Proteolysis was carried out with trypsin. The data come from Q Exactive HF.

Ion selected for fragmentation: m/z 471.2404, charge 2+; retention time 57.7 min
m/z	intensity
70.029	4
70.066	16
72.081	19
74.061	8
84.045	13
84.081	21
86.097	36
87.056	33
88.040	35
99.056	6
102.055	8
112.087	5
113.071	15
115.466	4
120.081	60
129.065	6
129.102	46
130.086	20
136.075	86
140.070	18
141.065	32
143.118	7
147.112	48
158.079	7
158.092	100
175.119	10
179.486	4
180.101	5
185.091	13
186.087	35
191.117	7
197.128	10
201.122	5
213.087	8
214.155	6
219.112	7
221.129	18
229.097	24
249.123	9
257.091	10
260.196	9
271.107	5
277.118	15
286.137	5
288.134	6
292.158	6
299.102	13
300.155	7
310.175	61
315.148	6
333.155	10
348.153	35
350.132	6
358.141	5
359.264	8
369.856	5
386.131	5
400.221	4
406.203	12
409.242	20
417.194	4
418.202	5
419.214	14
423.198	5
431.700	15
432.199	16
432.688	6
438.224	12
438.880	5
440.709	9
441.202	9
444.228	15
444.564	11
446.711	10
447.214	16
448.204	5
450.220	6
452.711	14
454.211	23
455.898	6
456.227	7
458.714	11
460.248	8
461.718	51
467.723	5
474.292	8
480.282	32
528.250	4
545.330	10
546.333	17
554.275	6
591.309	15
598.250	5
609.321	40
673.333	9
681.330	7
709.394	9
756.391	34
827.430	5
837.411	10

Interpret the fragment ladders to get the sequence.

Taking the precursor at m/z 471.2404 with its charge of 2+, we get a neutral mass of 940.466 Da.

y series (read from the C-terminus; start 19.018, water plus a proton):
y1 147.112: +128.094 = K
y2 310.175: +163.063 = Y
y3 409.242: +99.067 = V
y4 480.282: +71.040 = A
y5 609.321: +129.039 = E
y6 756.391: +147.070 = F
y7 827.430: +71.039 = A
From the final y ion to the full peptide (MH+): 114.04 = N

We read the b series from the N-terminus, starting from a proton (1.007):
b2 186.087: +185.080 = perhaps A + N, or G + Q (order unknown)
b3 333.155: +147.068 = F

Peptide matched to the spectrum: NAFEAVYK, computed mass 940.465 Da.

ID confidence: very high, 99%
Labelled peaks:
147.112	y1
310.175	y2
409.242	y3
480.282	y4
609.321	y5
756.391	y6
827.430	y7
186.087	b2
333.155	b3
129.102	y1-H2O
130.086	y1-NH3
591.309	y5-H2O
315.148	b3-H2O
87.056	a1
158.092	a2
300.155	int. EAV
348.153	int. AFE
72.081	imm. V
84.045	imm. E-H2O
84.081	imm. K-NH3
102.055	imm. E
120.081	imm. F
136.075	imm. Y